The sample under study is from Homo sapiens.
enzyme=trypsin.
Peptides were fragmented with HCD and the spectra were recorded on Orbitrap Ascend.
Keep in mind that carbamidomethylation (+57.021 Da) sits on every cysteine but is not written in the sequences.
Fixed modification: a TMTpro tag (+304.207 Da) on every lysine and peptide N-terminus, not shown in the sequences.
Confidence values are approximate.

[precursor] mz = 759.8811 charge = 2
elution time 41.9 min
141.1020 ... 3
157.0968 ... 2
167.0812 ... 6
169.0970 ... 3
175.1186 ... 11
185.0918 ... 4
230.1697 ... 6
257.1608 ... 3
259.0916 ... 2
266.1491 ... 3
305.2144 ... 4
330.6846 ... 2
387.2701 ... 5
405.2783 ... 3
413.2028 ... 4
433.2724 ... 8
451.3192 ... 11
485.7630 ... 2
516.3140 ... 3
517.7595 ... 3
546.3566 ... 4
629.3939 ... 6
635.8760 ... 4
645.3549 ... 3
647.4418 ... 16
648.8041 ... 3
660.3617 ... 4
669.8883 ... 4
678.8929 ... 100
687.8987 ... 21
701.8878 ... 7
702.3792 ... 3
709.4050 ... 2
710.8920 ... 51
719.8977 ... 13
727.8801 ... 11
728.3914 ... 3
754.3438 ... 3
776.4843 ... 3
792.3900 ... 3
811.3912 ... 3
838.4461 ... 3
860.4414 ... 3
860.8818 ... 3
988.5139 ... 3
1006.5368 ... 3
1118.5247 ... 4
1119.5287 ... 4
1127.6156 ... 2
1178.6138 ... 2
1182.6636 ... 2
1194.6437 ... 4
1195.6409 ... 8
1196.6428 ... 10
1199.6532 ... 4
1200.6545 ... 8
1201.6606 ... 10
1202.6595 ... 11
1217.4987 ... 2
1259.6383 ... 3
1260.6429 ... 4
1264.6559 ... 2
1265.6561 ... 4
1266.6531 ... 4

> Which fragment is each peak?
175.1186  y1 +R
387.2701  y3 +LV
516.3140  y4 +E
645.3549  y5 +E
792.3900  y6 +M[+15.9949]
433.2724  b1 +Q
546.3566  b2 +I
257.1608  y2-NH3
728.3914  y6-CH4SO
988.5139  y8-H3PO4
629.3939  b3-H3PO4
405.2783  a1
710.8920  precursor-H3PO4²⁺
727.8801  precursor-CH4SO²⁺
305.2144  intact tag

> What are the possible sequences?
QIT[+79.9663]M[+15.9949]EELVR, firm

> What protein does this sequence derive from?
Plectin (PLEC, Q15149), residues 4028 to 4036.

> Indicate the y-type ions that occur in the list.
y1, y3, y4, y5 and y6.